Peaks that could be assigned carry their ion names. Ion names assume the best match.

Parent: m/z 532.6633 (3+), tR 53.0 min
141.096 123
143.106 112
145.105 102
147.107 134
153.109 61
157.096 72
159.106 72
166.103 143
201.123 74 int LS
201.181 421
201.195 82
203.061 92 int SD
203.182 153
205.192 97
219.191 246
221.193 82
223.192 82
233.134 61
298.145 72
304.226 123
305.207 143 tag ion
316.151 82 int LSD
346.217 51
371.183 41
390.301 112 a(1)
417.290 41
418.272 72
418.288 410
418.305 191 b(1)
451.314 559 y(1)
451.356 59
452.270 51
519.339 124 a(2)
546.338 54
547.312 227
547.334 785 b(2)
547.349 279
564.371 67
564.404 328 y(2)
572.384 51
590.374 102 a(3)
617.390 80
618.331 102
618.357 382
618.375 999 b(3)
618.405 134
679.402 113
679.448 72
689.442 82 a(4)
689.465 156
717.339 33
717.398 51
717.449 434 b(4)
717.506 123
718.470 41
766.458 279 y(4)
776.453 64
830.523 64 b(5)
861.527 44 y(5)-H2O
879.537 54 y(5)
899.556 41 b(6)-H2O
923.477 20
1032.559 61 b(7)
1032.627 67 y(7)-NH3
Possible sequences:
1. (itraq8)-LEAVLSDLK(itraq8) - 99%
Modifications: an iTRAQ 8-plex tag on the N-terminus and an iTRAQ 8-plex tag on K9
Calculated mass: 1594.9755 Da
Error: -4.7 ppm
Bond coverage: 7 of 8
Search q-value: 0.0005
Taxon: Thermococcus eurythermalis
Precursor neutral mass: 1594.968 Da
Stretches of unproven order: S6-D7

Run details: The material is from Thermococcus eurythermalis. Sample conditions: strain: A501; material: cells; medium: Thermococcales rich medium; time: mid-exponential phase; mixed conditions: pH 4, pH 7 (control), pH 9; genome: CP008887-CP008888. Enzyme: trypsin. Instrument | TripleTOF 5600.